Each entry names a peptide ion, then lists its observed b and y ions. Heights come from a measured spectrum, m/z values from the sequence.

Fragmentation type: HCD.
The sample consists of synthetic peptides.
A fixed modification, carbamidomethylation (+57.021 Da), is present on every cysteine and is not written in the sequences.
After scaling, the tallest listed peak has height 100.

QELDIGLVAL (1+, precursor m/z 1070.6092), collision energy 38
132.102 7 y1
203.139 19 y2
258.108 100 b2
371.193 40 b3
486.219 52 b4
656.325 21 b6
769.409 3 b7

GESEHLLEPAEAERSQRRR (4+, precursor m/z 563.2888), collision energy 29
175.119 29 y1
187.071 29 b2
452.580 71 y11+++
495.594 14 y12+++
533.289 100 y13+++
540.205 14 b5
570.983 86 y14+++
616.670 71 y15+++
653.289 14 b6
678.366 14 y11++
688.695 71 y17+++
895.416 14 b8

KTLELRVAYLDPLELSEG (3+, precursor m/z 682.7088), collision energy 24
205.082 8 y2
292.114 16 y3
405.198 6 y4
456.287 1 b8++
534.241 2 y5
594.361 3 b10++
651.874 21 b11++
700.401 13 b12++
744.377 1 y7
756.943 34 b13++
821.464 100 b14++
878.006 40 b15++
921.522 25 b16++
1187.715 1 b10
1302.742 3 b11

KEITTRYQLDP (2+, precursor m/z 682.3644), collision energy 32
116.071 46 y1
231.098 33 y2
258.145 12 b2
371.229 12 b3
472.277 3 b4
510.777 19 b8++
567.319 16 b9++
624.833 100 b10++
729.425 7 b6
791.405 2 y6
892.452 13 y7
993.500 23 y8
1020.547 7 b8
1106.584 26 y9
1133.631 8 b9
1235.627 17 y10
1248.658 16 b10